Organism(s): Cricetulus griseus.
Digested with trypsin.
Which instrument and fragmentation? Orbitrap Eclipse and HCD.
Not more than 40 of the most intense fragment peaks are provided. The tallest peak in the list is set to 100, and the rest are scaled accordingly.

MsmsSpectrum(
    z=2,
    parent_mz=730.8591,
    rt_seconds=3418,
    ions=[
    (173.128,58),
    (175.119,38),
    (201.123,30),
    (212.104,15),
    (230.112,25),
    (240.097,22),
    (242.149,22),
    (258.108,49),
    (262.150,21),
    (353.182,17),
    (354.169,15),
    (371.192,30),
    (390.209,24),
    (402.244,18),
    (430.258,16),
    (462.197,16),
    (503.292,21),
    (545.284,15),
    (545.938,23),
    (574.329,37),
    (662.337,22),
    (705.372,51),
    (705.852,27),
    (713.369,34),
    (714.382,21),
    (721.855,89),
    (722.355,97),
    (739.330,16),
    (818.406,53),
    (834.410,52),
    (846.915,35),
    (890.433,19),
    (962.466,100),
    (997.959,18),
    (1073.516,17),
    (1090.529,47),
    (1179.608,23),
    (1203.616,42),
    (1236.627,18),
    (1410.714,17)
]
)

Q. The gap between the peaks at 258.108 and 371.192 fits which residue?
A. A difference of 113.084 is observed; it matches leucine or isoleucine (L/I), residue mass 113.084.

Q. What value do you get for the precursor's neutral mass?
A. Multiplying (m/z − 1.00728) by 2 gives a neutral mass of 1459.704 Da.

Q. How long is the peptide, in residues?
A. 12 residues long.

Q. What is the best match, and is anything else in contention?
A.
#1 QELQQEMALQSR - 99%

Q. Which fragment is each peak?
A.
  175.119 y(1)
  230.112 a(2)
  240.097 b(2)-H2O
  242.149 int(LQ)
  258.108 b(2)
  262.150 y(2)
  354.169 b(3)-NH3
  371.192 b(3)
  390.209 y(3)
  503.292 y(4)
  574.329 y(5)
  705.372 y(6)
  721.855 parent-H2O++
  722.355 parent-H2O++ iso1
  739.330 b(6)-NH3
  834.410 y(7)
  962.466 y(8)
  1090.529 y(9)
  1203.616 y(10)

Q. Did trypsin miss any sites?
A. No, none.

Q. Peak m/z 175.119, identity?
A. m/z 175.119 represents y(1), namely the last residue (R), charge 1+.